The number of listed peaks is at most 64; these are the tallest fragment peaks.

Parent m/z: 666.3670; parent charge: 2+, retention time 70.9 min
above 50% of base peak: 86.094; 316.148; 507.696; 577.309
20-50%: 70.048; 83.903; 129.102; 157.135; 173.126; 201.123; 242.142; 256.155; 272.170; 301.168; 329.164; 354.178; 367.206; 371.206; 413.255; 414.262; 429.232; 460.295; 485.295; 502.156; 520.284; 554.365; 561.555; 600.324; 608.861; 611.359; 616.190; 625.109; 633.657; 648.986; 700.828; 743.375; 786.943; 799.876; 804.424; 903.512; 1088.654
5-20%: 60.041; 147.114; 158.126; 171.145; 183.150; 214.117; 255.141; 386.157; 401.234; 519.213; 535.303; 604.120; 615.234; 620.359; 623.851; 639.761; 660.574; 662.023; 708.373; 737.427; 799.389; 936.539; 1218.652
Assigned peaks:
- immonium L/I, 86.094
- a2, 173.126
- b2, 201.123
- b3, 316.148
- a4, 401.234
- b4, 429.232
- y4, 520.284
- y5, 577.309
- b7-H2O, 737.427
- y7, 804.424
- y8, 903.512
Ranked matches:
* SIDIVNIGPTFR [99%]
Mods: none
Share of listed intensity explained: 28%
Cleavages seen: 6 of 11
From protein: Dehydration responsive element binding transcription factor (DREB2C, W6FJ00)
Location: 187-198
Neutral mass: 1330.719 Da

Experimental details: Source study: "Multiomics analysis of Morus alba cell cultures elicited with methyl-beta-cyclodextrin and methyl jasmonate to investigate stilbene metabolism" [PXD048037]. The specimen is from Morus alba. The sample: material: suspension culture cells; extract: total protein, phenol extraction, tryptic digest; treatment: control (unelicited); time: 72 h. Peptides were produced with trypsin as the protease. Note that the data were acquired on 6550 iFunnel Q-TOF LC/MS with CID fragmentation.